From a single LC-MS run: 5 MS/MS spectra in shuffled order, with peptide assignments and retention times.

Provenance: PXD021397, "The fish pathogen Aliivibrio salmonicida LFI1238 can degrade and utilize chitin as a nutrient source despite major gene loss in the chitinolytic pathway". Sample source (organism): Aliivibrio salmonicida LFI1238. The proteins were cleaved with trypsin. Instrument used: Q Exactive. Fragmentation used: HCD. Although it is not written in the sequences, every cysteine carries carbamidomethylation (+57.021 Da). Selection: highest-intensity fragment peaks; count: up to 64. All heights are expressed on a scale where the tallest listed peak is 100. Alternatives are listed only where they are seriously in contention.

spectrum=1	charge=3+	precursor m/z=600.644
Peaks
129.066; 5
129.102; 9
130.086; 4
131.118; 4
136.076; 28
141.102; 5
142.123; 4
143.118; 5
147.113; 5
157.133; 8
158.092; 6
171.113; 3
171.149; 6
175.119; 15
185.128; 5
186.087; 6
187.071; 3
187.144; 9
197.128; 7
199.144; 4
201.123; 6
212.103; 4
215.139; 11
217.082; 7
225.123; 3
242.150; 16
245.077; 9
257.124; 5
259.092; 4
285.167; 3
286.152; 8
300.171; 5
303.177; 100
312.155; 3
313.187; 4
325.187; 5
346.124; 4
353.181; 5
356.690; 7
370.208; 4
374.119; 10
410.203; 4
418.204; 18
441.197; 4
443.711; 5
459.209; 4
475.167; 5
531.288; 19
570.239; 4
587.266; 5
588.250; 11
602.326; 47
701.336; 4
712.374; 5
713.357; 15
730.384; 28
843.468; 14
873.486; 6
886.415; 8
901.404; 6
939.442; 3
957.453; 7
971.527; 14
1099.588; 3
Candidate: LTDEQ[Deamidated]IQGALQALDQR (confidence 0.98)
Marked peaks: 303.177 (y2); 602.326 (y5); 730.384 (y6); 531.288 (y4); 418.204 (y3); 242.150 (int. IQ); 175.119 (y1); 713.357 (y6-NH3); 843.468 (y7); 971.527 (y9); 215.139 (b2); 588.250 (b5); 374.119 (int. DEQ[Deamidated]); 245.077 (int. DE); 187.144 (a2); 286.152 (y2-NH3); 157.133 (int. AL-CO); 886.415 (b8); 356.690 (y6-H2O++); 197.128 (b2-H2O); 957.453 (b9); 217.082 (int. TD); 158.092 (y1-NH3); 186.087 (int. QG); 475.167 (int. TDEQ[Deamidated]); 712.374 (y6-H2O); 185.128 (int. AL); 257.124 (int. QGA); 129.066 (int. GA); 701.336 (b6); 570.239 (b5-H2O); 370.208 (int. IQGA); 259.092 (int. EQ[Deamidated]); 459.209 (b4); 441.197 (b4-H2O); 346.124 (int. TDE); 313.187 (int. ALQ); 312.155 (b3-H2O); 285.167 (y2-H2O); 1099.588 (y10); 939.442 (b9-H2O)
Elution time: 48.2 minutes

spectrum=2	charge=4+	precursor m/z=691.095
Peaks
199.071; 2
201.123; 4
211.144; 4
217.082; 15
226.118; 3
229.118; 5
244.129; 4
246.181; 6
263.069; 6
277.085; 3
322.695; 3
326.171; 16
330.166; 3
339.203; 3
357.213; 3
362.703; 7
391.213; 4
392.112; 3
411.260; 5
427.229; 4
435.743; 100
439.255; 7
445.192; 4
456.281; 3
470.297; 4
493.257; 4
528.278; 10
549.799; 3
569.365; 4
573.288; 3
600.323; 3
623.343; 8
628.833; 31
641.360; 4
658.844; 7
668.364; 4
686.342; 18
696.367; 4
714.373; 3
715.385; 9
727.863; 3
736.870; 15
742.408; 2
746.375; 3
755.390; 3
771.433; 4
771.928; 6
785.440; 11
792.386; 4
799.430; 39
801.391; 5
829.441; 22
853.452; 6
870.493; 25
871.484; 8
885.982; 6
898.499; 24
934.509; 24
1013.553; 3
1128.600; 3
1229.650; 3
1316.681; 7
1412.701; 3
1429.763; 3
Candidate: TDLDKLVIDM[Oxidation]ETN[Deamidated]GTLDPEEAIRR (confidence 0.99)
Marked peaks: 435.743 (y7++); 628.833 (y11++); 686.342 (y12++); 326.171 (int. LDP); 217.082 (b2); 736.870 (y13++); 785.440 (b7); 263.069 (int. DM[Oxidation]); 853.452 (y7-NH3); 229.118 (int. DL); 801.391 (y14++); 201.123 (int. DL-CO); 668.364 (b6-H2O); 244.129 (int. DK); 696.367 (int. PEEAIR); 792.386 (y14-H2O++); 470.297 (int. LDKL); 445.192 (b4); 427.229 (y7-NH3++); 493.257 (y8++); 322.695 (y5++); 600.323 (y10++); 573.288 (b5); 357.213 (int. LDK); 330.166 (b3); 277.085 (int. M[Oxidation]E); 1013.553 (b9); 392.112 (int. DM[Oxidation]E); 549.799 (y9++); 727.863 (y13-H2O++); 456.281 (int. DKLV); 199.071 (b2-H2O)
Elution time: 40.8 minutes

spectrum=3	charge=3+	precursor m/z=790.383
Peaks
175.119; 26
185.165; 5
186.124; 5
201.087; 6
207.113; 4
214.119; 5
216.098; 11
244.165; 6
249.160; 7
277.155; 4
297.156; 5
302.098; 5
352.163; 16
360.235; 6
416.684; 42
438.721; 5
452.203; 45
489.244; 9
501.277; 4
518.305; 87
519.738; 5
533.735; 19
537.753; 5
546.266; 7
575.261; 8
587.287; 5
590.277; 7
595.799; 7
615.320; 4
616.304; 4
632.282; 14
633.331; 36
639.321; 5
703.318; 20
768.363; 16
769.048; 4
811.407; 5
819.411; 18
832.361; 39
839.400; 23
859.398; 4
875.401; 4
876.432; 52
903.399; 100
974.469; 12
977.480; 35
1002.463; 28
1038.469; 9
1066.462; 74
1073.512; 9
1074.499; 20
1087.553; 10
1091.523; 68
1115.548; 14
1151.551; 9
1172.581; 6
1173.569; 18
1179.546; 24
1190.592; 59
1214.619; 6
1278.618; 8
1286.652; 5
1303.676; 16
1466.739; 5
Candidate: RM[Oxidation]EAAGAEAYIVNTGWN[Deamidated]GTGKR (confidence 0.99)
Marked peaks: 903.399 (b9); 518.305 (y5); 1066.462 (b10); 1091.523 (y10); 1190.592 (y11); 876.432 (y8); 452.203 (b9++); 416.684 (b8++); 832.361 (b8); 633.331 (y6); 977.480 (y9); 1002.463 (b10-CH4SO); 175.119 (y1); 1179.546 (b11); 839.400 (b9-CH4SO); 1074.499 (y10-NH3); 703.318 (b7); 533.735 (b10++); 819.411 (y7); 1173.569 (y11-NH3); 352.163 (b7++); 768.363 (b8-CH4SO); 1303.676 (y12); 632.282 (b6); 1115.548 (b11-CH4SO); 216.098 (int. NT); 489.244 (y9++); 1073.512 (y10-H2O); 1038.469 (a10); 1151.551 (a11); 575.261 (b5); 1278.618 (b12); 249.160 (int. YI-CO); 590.277 (b11++); 546.266 (y10++); 595.799 (y11++); 201.087 (int. EA); 1214.619 (b12-CH4SO); 1172.581 (y11-H2O); 360.235 (y3); 1286.652 (y12-NH3); 214.119 (int. VN); 1466.739 (y13); 639.321 (b7-CH4SO); 438.721 (y8++); 186.124 (int. GK); 587.287 (y11-NH3++); 537.753 (y10-NH3++); 501.277 (y5-NH3); 277.155 (int. YI); 769.048 (prec-CH4SO+++); 875.401 (a9); 615.320 (y6-H2O); 616.304 (y6-NH3); 859.398 (y8-NH3)
Elution time: 24.8 minutes

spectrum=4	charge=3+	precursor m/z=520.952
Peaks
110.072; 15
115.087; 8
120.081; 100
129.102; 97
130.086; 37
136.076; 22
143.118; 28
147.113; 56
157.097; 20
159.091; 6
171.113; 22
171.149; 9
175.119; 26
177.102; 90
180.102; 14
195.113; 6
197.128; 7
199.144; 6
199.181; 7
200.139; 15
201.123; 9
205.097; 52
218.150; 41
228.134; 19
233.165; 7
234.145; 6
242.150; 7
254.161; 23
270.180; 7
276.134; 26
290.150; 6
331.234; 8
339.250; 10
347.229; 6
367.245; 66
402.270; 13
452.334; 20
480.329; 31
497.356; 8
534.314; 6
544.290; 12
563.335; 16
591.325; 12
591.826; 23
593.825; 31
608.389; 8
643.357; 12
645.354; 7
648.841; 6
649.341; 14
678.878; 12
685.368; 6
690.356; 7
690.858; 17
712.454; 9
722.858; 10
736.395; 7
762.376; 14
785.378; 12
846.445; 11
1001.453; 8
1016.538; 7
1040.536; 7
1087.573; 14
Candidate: GFAVVADEVRN[Deamidated]LAAK (confidence 0.95)
Marked peaks: 120.081 (F immonium); 129.102 (y1-H2O); 177.102 (a2); 147.113 (y1); 205.097 (b2); 218.150 (y2); 130.086 (y1-NH3); 593.825 (y11++); 143.118 (int. AV-CO); 276.134 (b3); 171.113 (int. AV); 200.139 (y2-H2O); 1087.573 (y10); 402.270 (y4); 544.290 (y10++); 678.878 (y13++); 643.357 (y12++); 171.149 (int. VV-CO); 201.123 (y2-NH3); 1016.538 (y9); 270.180 (int. AVV); 199.144 (int. VV)
Elution time: 37.8 minutes

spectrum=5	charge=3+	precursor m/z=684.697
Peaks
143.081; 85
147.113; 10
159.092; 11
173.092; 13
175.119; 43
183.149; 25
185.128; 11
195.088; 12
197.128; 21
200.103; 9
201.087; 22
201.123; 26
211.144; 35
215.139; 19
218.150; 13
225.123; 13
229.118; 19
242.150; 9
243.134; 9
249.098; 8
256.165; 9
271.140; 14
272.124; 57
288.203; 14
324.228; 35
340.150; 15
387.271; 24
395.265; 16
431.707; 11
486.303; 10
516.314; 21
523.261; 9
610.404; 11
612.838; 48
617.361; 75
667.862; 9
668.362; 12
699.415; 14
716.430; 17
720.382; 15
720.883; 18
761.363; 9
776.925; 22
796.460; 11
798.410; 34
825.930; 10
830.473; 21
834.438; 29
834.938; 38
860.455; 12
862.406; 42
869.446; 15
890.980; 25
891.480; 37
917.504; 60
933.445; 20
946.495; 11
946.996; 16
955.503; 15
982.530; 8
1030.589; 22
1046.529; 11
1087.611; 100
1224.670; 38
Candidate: AAQ[Deamidated]LDLSQHGLSNVTEVLR (confidence 0.95)
Marked peaks: 1087.611 (y10); 143.081 (b2); 617.361 (y5); 917.504 (y8); 272.124 (b3); 612.838 (y11++); 175.119 (y1); 1224.670 (y11); 834.938 (y15++ M+1); 891.480 (y16++ M+1); 834.438 (y15++); 201.123 (int. LS); 890.980 (y16++); 387.271 (y3); 776.925 (y14++); 201.087 (int. AQ[Deamidated]); 1030.589 (y9); 516.314 (y4); 830.473 (y7); 229.118 (int. LD); 215.139 (int. Q[Deamidated]L-CO); 720.883 (y13++ M+1); 716.430 (y6); 946.996 (y17-NH3++); 720.382 (y13++); 955.503 (y17++); 288.203 (y2); 173.092 (int. AQ[Deamidated]-CO); 195.088 (int. HG); 668.362 (y12-H2O++ M+1); 946.495 (y17-H2O++); 825.930 (y15-NH3++); 667.862 (y12-H2O++); 243.134 (int. Q[Deamidated]L)
Elution time: 39.7 minutes